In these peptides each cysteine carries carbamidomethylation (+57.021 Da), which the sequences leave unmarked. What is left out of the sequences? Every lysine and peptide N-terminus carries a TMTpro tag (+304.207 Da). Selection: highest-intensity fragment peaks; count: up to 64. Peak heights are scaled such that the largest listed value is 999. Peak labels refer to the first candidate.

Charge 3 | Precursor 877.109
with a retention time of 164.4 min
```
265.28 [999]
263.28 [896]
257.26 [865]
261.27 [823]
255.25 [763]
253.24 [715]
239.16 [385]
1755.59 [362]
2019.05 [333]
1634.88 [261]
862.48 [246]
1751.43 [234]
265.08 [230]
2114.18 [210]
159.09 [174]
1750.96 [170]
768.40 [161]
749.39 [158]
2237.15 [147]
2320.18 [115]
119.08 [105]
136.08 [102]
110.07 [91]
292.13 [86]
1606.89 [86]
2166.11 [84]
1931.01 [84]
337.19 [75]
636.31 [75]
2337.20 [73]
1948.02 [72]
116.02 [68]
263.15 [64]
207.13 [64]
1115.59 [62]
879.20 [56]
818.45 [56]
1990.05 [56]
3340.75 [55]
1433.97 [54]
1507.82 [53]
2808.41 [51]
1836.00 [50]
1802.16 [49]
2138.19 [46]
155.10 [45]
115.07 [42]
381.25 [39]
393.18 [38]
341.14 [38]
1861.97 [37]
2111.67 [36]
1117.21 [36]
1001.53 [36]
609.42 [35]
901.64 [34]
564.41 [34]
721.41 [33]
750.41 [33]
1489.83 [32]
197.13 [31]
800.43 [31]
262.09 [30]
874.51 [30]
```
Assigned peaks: y2 292.13, y3 393.18, b3 636.31, b4 749.39, b5 862.48, b11 2+ 768.40, b12 1634.88, b15 1948.02, b16 2019.05, b17 2166.11, b18 2237.15, b15-NH3 1931.01, b16-NH3 2+ 1001.53, b19-H2O 2320.18, a12 1606.89, internal GLLP 381.25, immonium H 110.07, immonium W 159.09
Putative peptide: CNGLLPVWGPHVPESAFATCL
Estimated probability: 0.99
Not ruled out: nothing close
Mods: only the fixed ones | Monoisotopic mass: 2628.3153 Da | Explained intensity: 21% | Bonds covered: 10 of 20 | Neutral mass: 2628.305 Da

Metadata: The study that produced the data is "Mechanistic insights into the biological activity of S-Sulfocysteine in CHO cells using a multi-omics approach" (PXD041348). This sample is of Cricetulus griseus origin. Experimental condition: run type: fraction series; strain: CHO-K1 GS; material: cells; extract: tryptic peptides, high pH reversed-phase fraction; fraction: fraction 4. Proteins were proteolysed with trypsin. MS instrument: timsTOF Pro.